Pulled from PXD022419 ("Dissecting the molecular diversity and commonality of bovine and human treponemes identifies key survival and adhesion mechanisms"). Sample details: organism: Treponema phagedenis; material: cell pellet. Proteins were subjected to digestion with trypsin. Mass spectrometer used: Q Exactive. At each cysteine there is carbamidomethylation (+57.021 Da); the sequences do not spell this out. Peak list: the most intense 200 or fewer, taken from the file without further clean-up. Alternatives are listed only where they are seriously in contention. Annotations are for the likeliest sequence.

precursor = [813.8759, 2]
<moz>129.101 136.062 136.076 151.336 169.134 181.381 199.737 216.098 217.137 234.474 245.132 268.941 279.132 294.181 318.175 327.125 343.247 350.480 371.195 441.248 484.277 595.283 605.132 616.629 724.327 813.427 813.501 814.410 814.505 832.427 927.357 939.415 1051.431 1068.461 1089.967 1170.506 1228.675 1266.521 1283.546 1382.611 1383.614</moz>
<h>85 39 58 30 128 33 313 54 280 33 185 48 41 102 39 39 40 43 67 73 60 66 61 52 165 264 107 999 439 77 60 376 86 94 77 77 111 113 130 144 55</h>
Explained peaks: 595.283 -> y4 | 724.327 -> y5 | 939.415 -> y7 | 1068.461 -> y8 | 1283.546 -> y10 | 1382.611 -> y11 | 245.132 -> b2 | 1051.431 -> y8-NH3 | 1266.521 -> y10-NH3 | 217.137 -> a2 | 216.098 -> internal NT | 136.076 -> immonium Y | 1383.614 -> y11 M+1
Call: IMVNTETNEYQER
Posterior probability: 99%
Mods: none
Elemental formula: C67H107N19O26S
Calculated monoisotopic mass: 1625.7355 Da
Precursor mass error: +1.1 ppm
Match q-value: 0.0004
Source protein: Elongation factor P (efp, A0A0B7GVF3)
Measured neutral mass: 1625.737 Da